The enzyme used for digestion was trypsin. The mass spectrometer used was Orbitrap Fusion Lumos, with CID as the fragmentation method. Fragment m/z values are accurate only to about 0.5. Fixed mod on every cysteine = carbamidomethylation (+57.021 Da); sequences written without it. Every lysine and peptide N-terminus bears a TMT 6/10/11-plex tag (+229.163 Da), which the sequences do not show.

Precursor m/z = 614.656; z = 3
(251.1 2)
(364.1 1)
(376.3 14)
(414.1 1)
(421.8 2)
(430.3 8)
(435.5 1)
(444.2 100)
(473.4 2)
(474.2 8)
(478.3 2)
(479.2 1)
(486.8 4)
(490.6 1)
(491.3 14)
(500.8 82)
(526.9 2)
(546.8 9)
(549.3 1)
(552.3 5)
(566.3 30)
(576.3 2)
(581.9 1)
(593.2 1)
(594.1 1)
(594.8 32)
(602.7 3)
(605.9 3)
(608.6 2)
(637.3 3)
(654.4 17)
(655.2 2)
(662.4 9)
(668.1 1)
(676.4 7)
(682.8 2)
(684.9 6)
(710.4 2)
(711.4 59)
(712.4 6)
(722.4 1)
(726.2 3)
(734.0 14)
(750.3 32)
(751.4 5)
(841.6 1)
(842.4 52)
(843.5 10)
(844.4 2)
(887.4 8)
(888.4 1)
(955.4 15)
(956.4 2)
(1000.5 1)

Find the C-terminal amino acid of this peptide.
Lysine, symbol K.

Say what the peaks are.
376.3: y1, 444.2: b5^2, 478.3: y6^2, 491.3: y2, 500.8: b6^2, 546.8: y7^2, 566.3: b7^2, 594.8: b8^2, 608.6: precursor-H2O^3, 637.3: b3, 654.4: y3, 655.2: y3 M+1, 684.9: y9^2, 711.4: y4, 712.4: y4 M+1, 734.0: b10^2, 750.3: b4, 751.4: b4 M+1, 842.4: y5, 843.5: y5 M+1, 887.4: b5, 888.4: b5 M+1, 955.4: y6, 956.4: y6 M+1, 1000.5: b6

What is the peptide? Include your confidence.
1. EDYIHLMGYDK: 99%

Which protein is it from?
Transmembrane protein 70, mitochondrial (TMEM70, Q9BUB7), residues 230 to 240.

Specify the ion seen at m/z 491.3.
The annotation at m/z 491.3 is y2, which stands for the last 2 residues (DK), charge 1+.

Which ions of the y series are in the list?
y1, y2, y3, y4, y5, y6, y7 and y9.